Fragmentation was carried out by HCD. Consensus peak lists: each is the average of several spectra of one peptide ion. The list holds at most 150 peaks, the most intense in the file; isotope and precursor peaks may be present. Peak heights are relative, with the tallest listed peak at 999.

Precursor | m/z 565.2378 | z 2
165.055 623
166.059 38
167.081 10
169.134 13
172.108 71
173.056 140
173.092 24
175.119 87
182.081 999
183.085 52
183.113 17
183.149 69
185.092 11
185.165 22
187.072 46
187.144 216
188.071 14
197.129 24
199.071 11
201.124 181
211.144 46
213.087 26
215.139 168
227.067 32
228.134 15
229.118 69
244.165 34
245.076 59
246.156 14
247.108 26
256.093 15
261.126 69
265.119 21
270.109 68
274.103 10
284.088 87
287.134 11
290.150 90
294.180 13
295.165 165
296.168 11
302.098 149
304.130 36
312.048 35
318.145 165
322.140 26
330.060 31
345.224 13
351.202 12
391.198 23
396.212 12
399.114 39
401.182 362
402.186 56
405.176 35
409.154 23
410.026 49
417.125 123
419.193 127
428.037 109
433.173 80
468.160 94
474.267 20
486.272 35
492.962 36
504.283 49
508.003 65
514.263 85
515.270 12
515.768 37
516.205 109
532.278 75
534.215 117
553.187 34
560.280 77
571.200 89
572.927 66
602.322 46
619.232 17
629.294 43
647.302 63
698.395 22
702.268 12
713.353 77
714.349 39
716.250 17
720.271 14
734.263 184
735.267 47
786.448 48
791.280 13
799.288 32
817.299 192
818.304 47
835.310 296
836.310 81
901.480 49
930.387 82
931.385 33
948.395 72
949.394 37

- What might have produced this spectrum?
  DGEDPGYTLY
Estimated confidence: 0.99

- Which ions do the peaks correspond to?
  b2 173.056
y1 182.081
y1 iso1 183.085
internal DPG 270.109
a3 274.103
b3-H2O 284.088
y2 295.165
y2 iso1 296.168
b3 302.098
internal GYT-H2O 304.130
internal PGY 318.145
internal GYT 322.140
y3 396.212
b4-H2O 399.114
b4 417.125
internal PGYT 419.193
internal DPGY 433.173
internal PGYTL 532.278
b6-H2O 553.187
b6 571.200
y6 713.353
y6 iso1 714.349
b7-H2O 716.250
b7 734.263
b7 iso1 735.267
b8-H2O 817.299
b8-H2O iso1 818.304
b8 835.310
b8 iso1 836.310
b9-H2O 930.387
b9-H2O iso1 931.385
b9 948.395
b9 iso1 949.394

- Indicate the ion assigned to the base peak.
  m/z 182.081 is identified as y1, representing the last residue (Y), charge 1+.

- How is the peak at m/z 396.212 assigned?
  The ion observed at m/z 396.212 is y3. It represents the last 3 residues (TLY), charge 1+.

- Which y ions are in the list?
  y1, y2, y3 and y6.